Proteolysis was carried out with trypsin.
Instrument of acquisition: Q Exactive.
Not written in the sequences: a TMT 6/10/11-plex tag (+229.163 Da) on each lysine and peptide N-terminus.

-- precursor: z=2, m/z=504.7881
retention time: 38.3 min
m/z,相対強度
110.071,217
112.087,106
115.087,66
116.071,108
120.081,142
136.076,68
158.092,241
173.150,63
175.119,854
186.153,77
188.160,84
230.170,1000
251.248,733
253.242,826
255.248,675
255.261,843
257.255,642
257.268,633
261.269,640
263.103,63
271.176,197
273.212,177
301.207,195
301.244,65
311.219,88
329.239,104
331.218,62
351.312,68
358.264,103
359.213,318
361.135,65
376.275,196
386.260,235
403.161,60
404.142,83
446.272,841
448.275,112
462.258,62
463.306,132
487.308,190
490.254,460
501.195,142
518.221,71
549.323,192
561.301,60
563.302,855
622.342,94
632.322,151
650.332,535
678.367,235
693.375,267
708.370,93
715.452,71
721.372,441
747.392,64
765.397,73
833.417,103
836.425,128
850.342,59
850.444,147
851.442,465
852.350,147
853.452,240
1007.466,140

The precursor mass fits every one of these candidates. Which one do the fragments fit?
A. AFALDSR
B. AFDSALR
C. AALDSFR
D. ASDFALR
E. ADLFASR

Candidate B.

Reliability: firm
Marked peaks: y1 at 175.119, y4 at 446.272, y5 at 561.301, y6 at 708.370, b1 at 301.207, b2 at 448.275, b3 at 563.302, b4 at 650.332, b5 at 721.372, y1-NH3 at 158.092, y2-NH3 at 271.176, b4-H2O at 632.322, a1 at 273.212, a4 at 622.342, a5 at 693.375, imm. R-NH3 at 112.087, imm. F at 120.081, intact tag at 230.170